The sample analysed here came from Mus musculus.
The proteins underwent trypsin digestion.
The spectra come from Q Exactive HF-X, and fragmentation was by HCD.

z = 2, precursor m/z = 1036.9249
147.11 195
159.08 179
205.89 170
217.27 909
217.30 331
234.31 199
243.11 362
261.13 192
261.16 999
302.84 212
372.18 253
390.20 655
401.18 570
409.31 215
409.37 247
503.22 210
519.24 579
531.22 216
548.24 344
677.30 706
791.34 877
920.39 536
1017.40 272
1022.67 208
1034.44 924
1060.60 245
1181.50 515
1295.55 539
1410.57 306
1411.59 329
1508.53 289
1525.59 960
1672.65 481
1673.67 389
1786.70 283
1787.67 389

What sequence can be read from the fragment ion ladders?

The precursor ion at m/z 1036.9249 carries charge 2+, so its neutral mass is 2071.835 Da.

y series, C-terminal end first, starting from the mass of water plus a proton (19.018):
y1 147.11: +128.09 = K
y? 261.16: +114.05 = perhaps N, or G + G
y? 390.20: +129.04 = E
y? 519.24: +129.04 = E
y? 677.30: +158.06 = a gap consistent with A + S, or G + T
y? 791.34: +114.04 = N
y? 920.39: +129.05 = E
y? 1034.44: +114.05 = N
y? 1181.50: +147.06 = F
y? 1295.55: +114.05 = N
y? 1410.57: +115.02 = D
y? 1525.59: +115.02 = D
y? 1672.65: +147.06 = F
y? 1786.70: +114.05 = N
Last y ion to MH+: 286.14 = a gap (residues unknown)

Series: b; read from: N-terminus; start: a proton (1.007):
b2 159.08: +158.07 = a gap consistent with A + S, or G + T
b4 401.18: +242.10 = a gap consistent with N + Q
b5 548.24: +147.06 = F

Given the precursor mass, the b ion at 159.08 and the y ion at 1786.70 break bonds that are 128.07 apart: Q

What the steps support is [158.07 Da]QNFDDNFNEN[158.06 Da]EE[114.05 Da]K; they leave the rest open.

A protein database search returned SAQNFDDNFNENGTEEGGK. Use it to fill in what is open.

- SA: calculated 158.069, observed 158.07
- GT: calculated 158.069, observed 158.06
- GG: calculated 114.043, observed 114.05
Its calculated mass is 2071.836 Da, and the precursor gives 2071.835.

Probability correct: 0.99
Identified fragments:
- y1, 147.11
- y3, 261.16
- y4, 390.20
- y5, 519.24
- y7, 677.30
- y8, 791.34
- y9, 920.39
- y10, 1034.44
- y11, 1181.50
- y12, 1295.55
- y13, 1410.57
- y14, 1525.59
- y15, 1672.65
- y16, 1786.70
- b2, 159.08
- b4, 401.18
- b5, 548.24
- y4-H2O, 372.18
- y10-NH3, 1017.40
- b5-NH3, 531.22
- int QN, 243.11